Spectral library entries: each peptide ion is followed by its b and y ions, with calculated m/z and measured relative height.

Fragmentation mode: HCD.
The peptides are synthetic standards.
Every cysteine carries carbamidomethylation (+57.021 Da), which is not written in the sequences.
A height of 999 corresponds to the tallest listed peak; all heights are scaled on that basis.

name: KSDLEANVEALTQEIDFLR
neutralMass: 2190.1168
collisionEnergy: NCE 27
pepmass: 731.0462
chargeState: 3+
Mz: [175.119, 288.203, 429.222, 435.271, 460.745, 493.743, 511.269, 529.262, 550.298, 573.288, 585.804, 636.328, 644.325, 663.382, 758.368, 764.878, 774.407, 792.425, 857.436, 920.484, 986.479, 1021.531, 1057.516, 1134.615, 1170.600, 1205.652, 1271.648, 1334.695]
h: [197, 121, 136, 257, 61, 394, 166, 439, 530, 76, 121, 333, 106, 696, 348, 227, 61, 984, 409, 741, 439, 999, 954, 227, 500, 197, 121, 106]
ion: ["y1", "y2", "b8 2+", "y3", "y7 2+", "b9 2+", "y8 2+", "b10 2+", "y4", "b5", "b11 2+", "b12 2+", "b6", "y5", "b7", "b14 2+", "y13 2+", "y6", "b8", "y7", "b9", "y8", "b10", "y9", "b11", "y10", "b12", "y11"]

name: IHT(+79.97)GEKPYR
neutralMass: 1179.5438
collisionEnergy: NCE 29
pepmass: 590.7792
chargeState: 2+
Mz: [175.119, 251.150, 432.164, 435.235, 534.237, 563.330, 618.228, 692.373, 746.323, 749.394, 930.408]
h: [120, 999, 110, 210, 490, 190, 80, 40, 60, 619, 170]
ion: ["y1", "b2", "b3", "y3", "y8 2+", "y4", "b5", "y5", "b6", "y6", "y7"]

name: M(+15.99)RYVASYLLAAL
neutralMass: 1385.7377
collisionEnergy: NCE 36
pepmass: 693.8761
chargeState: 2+
Mz: [132.102, 203.139, 274.176, 362.676, 444.208, 500.750, 566.276, 637.313, 724.345, 887.408, 1000.492, 1113.576, 1184.613]
h: [140, 180, 30, 40, 110, 60, 20, 80, 250, 999, 919, 90, 40]
ion: ["y1", "y2", "y3", "b6 2+", "b7 2+", "b8 2+", "b4", "b5", "b6", "b7", "b8", "b9", "b10"]

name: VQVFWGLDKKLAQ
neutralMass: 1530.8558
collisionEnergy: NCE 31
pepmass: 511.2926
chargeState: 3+
Mz: [147.076, 218.114, 228.134, 327.203, 408.253, 436.764, 459.293, 529.803, 587.388, 603.338, 652.872, 660.350, 702.414, 716.901, 815.499, 872.520, 1058.599, 1205.668]
h: [250, 150, 669, 80, 20, 140, 60, 519, 90, 609, 999, 50, 160, 260, 60, 300, 170, 50]
ion: ["y1", "y2", "b2", "b3", "y7 2+", "y8 2+", "y4", "y9 2+", "y5", "y10 2+", "y11 2+", "b5", "y6", "y12 2+", "y7", "y8", "y9", "y10"]

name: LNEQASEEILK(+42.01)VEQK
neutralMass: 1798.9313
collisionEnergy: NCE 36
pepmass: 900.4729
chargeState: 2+
Mz: [147.113, 228.134, 275.171, 357.177, 404.214, 485.235, 503.282, 556.273, 673.388, 786.472, 899.556, 901.390, 1028.599, 1157.641, 1244.673, 1315.710]
h: [220, 999, 340, 669, 380, 90, 789, 90, 739, 490, 240, 20, 160, 90, 190, 160]
ion: ["y1", "b2", "y2", "b3", "y3", "b4", "y4", "b5", "y5", "y6", "y7", "b8", "y8", "y9", "y10", "y11"]

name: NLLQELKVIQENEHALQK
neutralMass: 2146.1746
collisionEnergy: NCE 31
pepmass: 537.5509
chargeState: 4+
Mz: [138.089, 147.113, 228.134, 275.171, 298.679, 341.218, 363.201, 388.255, 420.222, 459.293, 479.600, 484.743, 517.295, 548.773, 560.309, 596.352, 598.320, 602.995, 605.315, 640.690, 654.849, 678.385, 718.896, 725.394, 775.438, 776.422, 839.437, 839.960, 844.952, 903.989, 938.567, 968.480, 1096.538, 1209.622, 1308.691]
h: [27, 233, 424, 110, 96, 164, 27, 110, 96, 192, 68, 55, 96, 164, 96, 178, 150, 397, 233, 999, 219, 82, 178, 68, 205, 68, 123, 397, 27, 96, 14, 137, 96, 68, 41]
ion: ["y2 2+", "y1", "b2", "y2", "y5 2+", "b3", "y6 2+", "y3", "y7 2+", "y4", "y12 3+", "y8 2+", "y13 3+", "y9 2+", "y14 3+", "y5", "b5", "y15 3+", "y10 2+", "y16 3+", "y11 2+", "y17 3+", "y12 2+", "y6", "y13 2+", "b13 2+", "y7", "y14 2+", "b14 2+", "y15 2+", "b8", "y8", "y9", "y10", "y11"]